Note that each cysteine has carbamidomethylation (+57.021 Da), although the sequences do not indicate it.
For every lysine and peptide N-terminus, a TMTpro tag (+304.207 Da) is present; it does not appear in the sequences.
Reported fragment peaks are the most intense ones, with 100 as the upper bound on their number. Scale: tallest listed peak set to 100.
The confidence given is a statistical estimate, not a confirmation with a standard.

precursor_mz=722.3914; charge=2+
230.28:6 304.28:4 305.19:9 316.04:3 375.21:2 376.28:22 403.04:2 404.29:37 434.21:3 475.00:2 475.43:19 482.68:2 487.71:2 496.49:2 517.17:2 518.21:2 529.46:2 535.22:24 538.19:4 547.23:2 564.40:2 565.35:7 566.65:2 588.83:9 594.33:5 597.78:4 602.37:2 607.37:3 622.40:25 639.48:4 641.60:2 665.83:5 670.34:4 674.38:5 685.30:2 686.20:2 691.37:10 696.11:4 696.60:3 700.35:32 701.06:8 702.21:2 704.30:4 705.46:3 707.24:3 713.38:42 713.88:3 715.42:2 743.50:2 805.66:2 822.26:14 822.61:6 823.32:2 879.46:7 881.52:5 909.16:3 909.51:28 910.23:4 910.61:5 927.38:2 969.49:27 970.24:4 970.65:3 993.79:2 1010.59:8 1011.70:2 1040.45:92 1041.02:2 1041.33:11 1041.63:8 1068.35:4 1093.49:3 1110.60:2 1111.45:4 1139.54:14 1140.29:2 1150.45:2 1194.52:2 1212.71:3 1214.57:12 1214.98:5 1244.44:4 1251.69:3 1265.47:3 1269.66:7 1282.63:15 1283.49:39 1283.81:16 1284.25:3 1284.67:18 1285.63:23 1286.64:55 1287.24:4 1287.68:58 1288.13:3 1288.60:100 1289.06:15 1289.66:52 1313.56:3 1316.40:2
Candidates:
* VAFTGETTTGR (almost certain)
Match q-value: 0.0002 | Observed mass: 1442.768 Da | Order taken from the database: T4-E6
Interpreted peaks:
1040.45 → y10
713.38 → precursor-H2O 2+
404.29 → b1
909.51 → b6
969.49 → y9
622.40 → b3
535.22 → y5
376.28 → a1
475.43 → b2
822.26 → y8
1010.59 → b7
1269.66 → b10
594.33 → a3
881.52 → a6
704.30 → y7-NH3
1093.49 → b8-H2O
1212.71 → b9
434.21 → y4
1251.69 → b10-H2O
518.21 → y5-NH3
1011.70 → b7 isotope

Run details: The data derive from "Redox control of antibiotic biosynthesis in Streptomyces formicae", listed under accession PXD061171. The sample analysed here came from Streptomyces formicae. The sample: material: whole-cell biomass; medium: SFM agar; time: 5 days growth. Protein cleavage by trypsin. Instrument = Orbitrap Eclipse; fragmentation = CID. Fragment tolerance: 0.5 m/z.